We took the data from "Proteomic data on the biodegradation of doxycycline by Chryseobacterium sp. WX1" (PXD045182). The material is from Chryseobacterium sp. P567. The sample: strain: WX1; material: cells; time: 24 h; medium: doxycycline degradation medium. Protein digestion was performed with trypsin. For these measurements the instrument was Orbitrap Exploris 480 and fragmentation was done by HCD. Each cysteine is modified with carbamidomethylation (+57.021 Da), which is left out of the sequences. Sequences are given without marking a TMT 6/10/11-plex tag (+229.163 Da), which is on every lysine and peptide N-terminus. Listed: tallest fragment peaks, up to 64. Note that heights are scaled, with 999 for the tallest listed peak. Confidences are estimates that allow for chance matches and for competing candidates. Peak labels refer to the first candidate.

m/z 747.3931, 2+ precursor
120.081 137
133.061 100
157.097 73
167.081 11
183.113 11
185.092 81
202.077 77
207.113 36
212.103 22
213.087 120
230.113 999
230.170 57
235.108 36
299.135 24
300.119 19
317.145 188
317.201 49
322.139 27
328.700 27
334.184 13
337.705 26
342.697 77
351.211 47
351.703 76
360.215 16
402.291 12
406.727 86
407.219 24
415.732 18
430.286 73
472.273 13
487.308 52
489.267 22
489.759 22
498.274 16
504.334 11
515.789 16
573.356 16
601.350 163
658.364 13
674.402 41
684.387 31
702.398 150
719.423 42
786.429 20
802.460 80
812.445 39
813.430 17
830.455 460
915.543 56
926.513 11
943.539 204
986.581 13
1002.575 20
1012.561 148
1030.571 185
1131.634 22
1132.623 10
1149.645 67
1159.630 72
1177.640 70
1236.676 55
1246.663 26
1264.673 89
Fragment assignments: y1 +N at 133.061 | y2 +P at 230.113 | y3 +S at 317.145 | b1 +S at 317.201 | b2 +L at 430.286 | b3 +G at 487.308 | b4 +N at 601.350 | b5 +T at 702.398 | b6 +Q at 830.455 | b7 +I at 943.539 | b8 +S at 1030.571 | b9 +F at 1177.640 | b10 +S at 1264.673 | y2-H2O at 212.103 | y2-NH3 at 213.087 | y3-H2O at 299.135 | y3-NH3 at 300.119 | b5-H2O at 684.387 | b6-H2O at 812.445 | b6-NH3 at 813.430 | b7-NH3 at 926.513 | b8-H2O at 1012.561 | b9-H2O at 1159.630 | b10-H2O at 1246.663 | a2 at 402.291 | a4 at 573.356 | a5 at 674.402 | a6 at 802.460 | a7 at 915.543 | a8 at 1002.575 | a9 at 1149.645 | a10 at 1236.676 | int(SP-CO) at 157.097 | int(SP-H2O) at 167.081 | int(SP) at 185.092 | int(SF-CO) at 207.113 | int(SF) at 235.108 | int(SFS) at 322.139 | imm(F) at 120.081 | intact tag at 230.170
Rank 1: SLGNTQISFSPN 0.99
Mods: only the fixed ones; Calculated monoisotopic mass: 1492.7725 Da; Matched intensity: 85%; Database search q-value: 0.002; From protein: TonB-dependent receptor (EU348_13120, A0A411DNY0)